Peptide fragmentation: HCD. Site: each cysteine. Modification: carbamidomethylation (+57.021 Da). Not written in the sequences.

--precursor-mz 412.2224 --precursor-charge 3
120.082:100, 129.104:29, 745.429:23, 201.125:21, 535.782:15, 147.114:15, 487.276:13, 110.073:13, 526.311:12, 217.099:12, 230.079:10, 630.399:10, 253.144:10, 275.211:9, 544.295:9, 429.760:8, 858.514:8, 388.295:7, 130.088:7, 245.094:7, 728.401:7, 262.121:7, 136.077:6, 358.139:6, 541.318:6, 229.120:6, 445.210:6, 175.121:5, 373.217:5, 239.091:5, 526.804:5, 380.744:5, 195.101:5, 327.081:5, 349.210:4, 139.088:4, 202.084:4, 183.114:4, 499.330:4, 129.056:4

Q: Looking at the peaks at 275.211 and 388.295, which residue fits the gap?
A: A gap of 113.084 fits leucine or isoleucine (L/I), residue mass 113.084.

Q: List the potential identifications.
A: FNDLDNQIKK
Assignment confidence: near certain

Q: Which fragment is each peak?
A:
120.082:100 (imm(F)), 129.104:29 (y1-H2O), 745.429:23 (y6), 201.125:21 (int(DL-CO)), 535.782:15 (y9-NH3²⁺), 147.114:15 (y1), 487.276:13 (y8²⁺), 110.073:13 (?), 526.311:12 (?), 217.099:12 (?), 230.079:10 (int(ND)), 630.399:10 (y5), 253.144:10 (?), 275.211:9 (y2), 544.295:9 (y9²⁺), 429.760:8 (y7²⁺), 858.514:8 (y7), 388.295:7 (y3), 130.088:7 (y1-NH3), 245.094:7 (b2-NH3), 728.401:7 (y6-NH3), 262.121:7 (b2), 136.077:6 (?), 358.139:6 (int(DNQ)), 541.318:6 (?), 229.120:6 (int(DL)), 445.210:6 (?), 175.121:5 (?), 373.217:5 (y6²⁺), 239.091:5 (?), 526.804:5 (?), 380.744:5 (?), 195.101:5 (?), 327.081:5 (?), 349.210:4 (?), 139.088:4 (?), 202.084:4 (int(ND-CO)), 183.114:4 (?), 499.330:4 (y4-NH3), 129.056:4 (?)

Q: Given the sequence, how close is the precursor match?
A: Theoretical m/z = 412.2191, thus error = +8.1 ppm.